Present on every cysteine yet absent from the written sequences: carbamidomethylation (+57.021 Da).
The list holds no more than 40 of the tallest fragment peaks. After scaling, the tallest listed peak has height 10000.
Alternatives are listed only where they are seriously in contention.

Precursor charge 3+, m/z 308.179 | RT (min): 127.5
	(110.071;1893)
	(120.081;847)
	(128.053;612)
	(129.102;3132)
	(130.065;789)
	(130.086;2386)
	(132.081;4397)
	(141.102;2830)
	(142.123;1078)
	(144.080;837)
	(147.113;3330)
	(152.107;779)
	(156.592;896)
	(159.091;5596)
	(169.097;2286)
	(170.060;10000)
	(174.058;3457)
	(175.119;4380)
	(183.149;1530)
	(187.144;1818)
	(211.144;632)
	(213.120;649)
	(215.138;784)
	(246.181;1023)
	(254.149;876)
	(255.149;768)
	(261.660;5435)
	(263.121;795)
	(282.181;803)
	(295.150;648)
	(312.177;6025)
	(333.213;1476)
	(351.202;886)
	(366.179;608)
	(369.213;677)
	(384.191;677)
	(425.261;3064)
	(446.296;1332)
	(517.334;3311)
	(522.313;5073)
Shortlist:
* WLTPLHR (prob. 98%)
Molecular formula: C44H67N13O9 | Intensity explained: 37% | Cleavages seen: 4 of 6 | Residues whose order the peaks leave open: W1-T3
Ions assigned:
110.071  immonium H
156.592  y2++
159.091  immonium W
175.119  y1
261.660  y4++
295.150  y2-NH3
312.177  y2
425.261  y3
522.313  y4

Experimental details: The specimen is from Homo sapiens. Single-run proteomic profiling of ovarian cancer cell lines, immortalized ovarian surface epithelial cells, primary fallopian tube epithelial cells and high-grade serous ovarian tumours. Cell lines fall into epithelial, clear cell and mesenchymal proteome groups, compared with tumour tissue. Proteolytic enzyme: trypsin. The peptide ions were fragmented by HCD.